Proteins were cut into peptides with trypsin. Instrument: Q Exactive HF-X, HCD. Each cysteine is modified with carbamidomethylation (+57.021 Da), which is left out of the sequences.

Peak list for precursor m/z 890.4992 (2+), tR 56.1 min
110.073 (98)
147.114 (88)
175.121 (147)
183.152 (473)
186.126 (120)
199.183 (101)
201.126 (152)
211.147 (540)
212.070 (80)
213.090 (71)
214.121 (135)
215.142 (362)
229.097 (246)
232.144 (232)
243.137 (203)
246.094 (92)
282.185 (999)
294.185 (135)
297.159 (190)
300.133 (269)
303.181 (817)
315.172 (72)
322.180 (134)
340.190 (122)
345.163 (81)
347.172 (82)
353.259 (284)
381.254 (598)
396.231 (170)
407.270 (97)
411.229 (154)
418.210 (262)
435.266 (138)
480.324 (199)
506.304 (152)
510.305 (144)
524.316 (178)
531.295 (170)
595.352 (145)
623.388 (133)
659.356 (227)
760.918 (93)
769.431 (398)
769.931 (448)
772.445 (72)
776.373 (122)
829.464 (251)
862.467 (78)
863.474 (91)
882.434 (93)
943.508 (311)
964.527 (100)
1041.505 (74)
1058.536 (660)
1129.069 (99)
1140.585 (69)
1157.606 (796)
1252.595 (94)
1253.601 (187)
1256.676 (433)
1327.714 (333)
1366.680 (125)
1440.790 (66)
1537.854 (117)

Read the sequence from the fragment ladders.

With a charge of 2+, the precursor at m/z 890.4992 amounts to 1778.984 Da as a neutral molecule.

y ladder (C-terminus first), start = water + proton (19.018):
y1 175.121: +156.103 = R
y2 303.181: +128.060 = Q
y3 418.210: +115.029 = D
y4 531.295: +113.085 = L/I
y5 659.356: +128.061 = Q
y6 772.445: +113.089 = L/I
y7 829.464: +57.019 = G
y8 943.508: +114.044 = N
y9 1058.536: +115.028 = D
y10 1157.606: +99.070 = V
y11 1256.676: +99.070 = V
y12 1327.714: +71.038 = A
y13 1440.790: +113.076 = L/I
y14 1537.854: +97.064 = P
Spacing between the final y ion and MH+: 242.14 = perhaps E + L/I, or K + N (order unknown)

b ions: N-terminus first, starting mass one proton (1.007):
b2 243.137: +242.130 = perhaps E + L/I, or K + N (order unknown)
b3 340.190: +97.053 = P
b5 524.316: +184.126 = perhaps A + L/I (order unknown)
b6 623.388: +99.072 = V

Combined: {242.130}PLAVVDNGLQLDQR. These steps give only the mass of each gap. Read L as L or I.

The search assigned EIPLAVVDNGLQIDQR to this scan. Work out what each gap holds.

242.130 Da is EI, whose residues add up to 242.127.
Its calculated mass is 1778.953 Da, and the precursor gives 1778.984.

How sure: 0.99
Ions assigned: 175.12 (y1+); 183.15 (internal-IP-CO); 211.15 (internal-IP); 215.14 (a2+); 243.14 (b2+); 282.19 (internal-PLA); 303.18 (y2+); 322.18 (b3-H2O+); 340.19 (b3+); 381.25 (internal-PLAV); 418.21 (y3+); 435.27 (b4-H2O+); 480.32 (internal-PLAVV); 506.30 (b5-H2O+); 524.32 (b5+); 531.30 (y4+); 595.35 (internal-PLAVVD); 623.39 (b6+); 659.36 (y5+); 760.92 (y14-NH3++); 769.43 (y14++); 769.93 (y14++ isotope); 772.45 (y6+); 829.46 (y7+); 943.51 (y8+); 1041.51 (y9-NH3+); 1058.54 (y9+); 1140.59 (y10-NH3+); 1157.61 (y10+); 1256.68 (y11+); 1327.71 (y12+); 1440.79 (y13+); 1537.85 (y14+)